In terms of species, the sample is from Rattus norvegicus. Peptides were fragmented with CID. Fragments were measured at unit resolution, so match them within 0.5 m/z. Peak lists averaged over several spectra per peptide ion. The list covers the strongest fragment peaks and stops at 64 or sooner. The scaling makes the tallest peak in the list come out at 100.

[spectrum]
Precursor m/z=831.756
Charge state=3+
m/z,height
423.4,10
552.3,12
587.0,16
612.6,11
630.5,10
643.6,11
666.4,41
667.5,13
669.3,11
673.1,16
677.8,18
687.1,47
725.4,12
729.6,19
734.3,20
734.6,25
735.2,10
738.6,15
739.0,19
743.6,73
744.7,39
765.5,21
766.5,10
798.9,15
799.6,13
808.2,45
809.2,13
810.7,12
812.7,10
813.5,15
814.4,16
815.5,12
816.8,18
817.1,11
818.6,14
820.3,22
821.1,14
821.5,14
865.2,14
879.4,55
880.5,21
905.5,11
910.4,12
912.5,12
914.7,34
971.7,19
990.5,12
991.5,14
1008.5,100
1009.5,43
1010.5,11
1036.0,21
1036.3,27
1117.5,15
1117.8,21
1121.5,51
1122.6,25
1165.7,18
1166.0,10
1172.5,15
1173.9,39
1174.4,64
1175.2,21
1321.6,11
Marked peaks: 423.4 y3, 552.3 y4, 587.0 b9^2+, 630.5 b10^2+, 666.4 y5, 667.5 y5 isotope, 669.3 b5, 687.1 b11^2+, 734.6 b12-H2O^2+, 743.6 b12^2+, 765.5 y6, 766.5 y6 isotope, 808.2 b13^2+, 865.2 b14^2+, 879.4 y7, 880.5 y7 isotope, 912.5 b7, 914.7 b15^2+, 971.7 b16^2+, 990.5 y8-H2O, 991.5 y8-NH3, 1008.5 y8, 1009.5 y8 isotope, 1036.3 b17^2+, 1117.8 b18^2+, 1121.5 y9, 1122.6 y9 isotope, 1172.5 b9, 1174.4 b19^2+, 1321.6 y11
Top hit: FDYKDKDFLSLIENVNEYIK (near certain, 99%)
Modifications: none | Molecular formula: C116H173N25O36 | Explained intensity: 61% | Cleavages seen: 13 of 19 | Protein match: Cytochrome P450 2C12, female-specific (Cyp2c12, P11510) | Residues: 187-206